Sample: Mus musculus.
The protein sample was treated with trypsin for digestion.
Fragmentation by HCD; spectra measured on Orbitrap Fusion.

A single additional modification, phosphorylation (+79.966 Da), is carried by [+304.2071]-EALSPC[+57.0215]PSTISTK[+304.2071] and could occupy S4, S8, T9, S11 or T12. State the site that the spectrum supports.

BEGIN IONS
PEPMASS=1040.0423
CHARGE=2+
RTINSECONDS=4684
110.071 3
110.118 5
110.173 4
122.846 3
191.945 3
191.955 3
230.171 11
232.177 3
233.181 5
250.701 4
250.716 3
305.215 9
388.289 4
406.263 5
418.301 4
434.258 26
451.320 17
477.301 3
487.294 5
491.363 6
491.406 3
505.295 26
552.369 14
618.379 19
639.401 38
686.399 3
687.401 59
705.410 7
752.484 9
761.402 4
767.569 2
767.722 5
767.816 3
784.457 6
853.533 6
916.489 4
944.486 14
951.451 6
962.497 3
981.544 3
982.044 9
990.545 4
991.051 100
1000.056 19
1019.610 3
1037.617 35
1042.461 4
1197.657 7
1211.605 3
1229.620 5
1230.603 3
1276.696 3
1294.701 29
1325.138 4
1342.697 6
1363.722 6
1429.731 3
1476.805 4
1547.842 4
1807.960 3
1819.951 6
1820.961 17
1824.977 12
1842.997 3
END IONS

Modified at S4: [+304.2071]-EALS[+79.9663]PC[+57.0215]PSTISTK[+304.2071]. Supporting ion data: y7 at 1037.617, y8 at 1197.657 and y9 at 1294.701. Fit: S4, not S8. Ion evidence (y7 at 1037.617, y8 at 1197.657 and y9 at 1294.701) fits S4, not T9. The assignment to S4 agrees with y3 at 639.401, y7 at 1037.617 and y9 at 1294.701, while the assignment to S11 does not.

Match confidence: almost certain
Peak identities: y1 +K[+304.2071] = 451.32, y2 +T = 552.37, y3 +S = 639.40, y4 +I = 752.48, y5 +T = 853.53, y7 +PS = 1037.62, y8 +C[+57.0215] = 1197.66, y9 +P = 1294.70, b1 +[+304.2071]-E = 434.26, b2 +A = 505.30, b3 +L = 618.38, b6 +S[+79.9663]PC[+57.0215] = 1042.46, y7-H2O = 1019.61, y9-H2O = 1276.70, y10-H3PO4 = 1363.72, y11-H3PO4 = 1476.81, y12-H3PO4 = 1547.84, b4-H3PO4 = 687.40, b5-H3PO4 = 784.46, b6-H3PO4 = 944.49, b9-H3PO4 = 1229.62, b10-H3PO4 = 1342.70, b11-H3PO4 = 1429.73, a1 = 406.26, a2 = 477.30, precursor-H3PO4++ = 991.05, whole tag = 305.22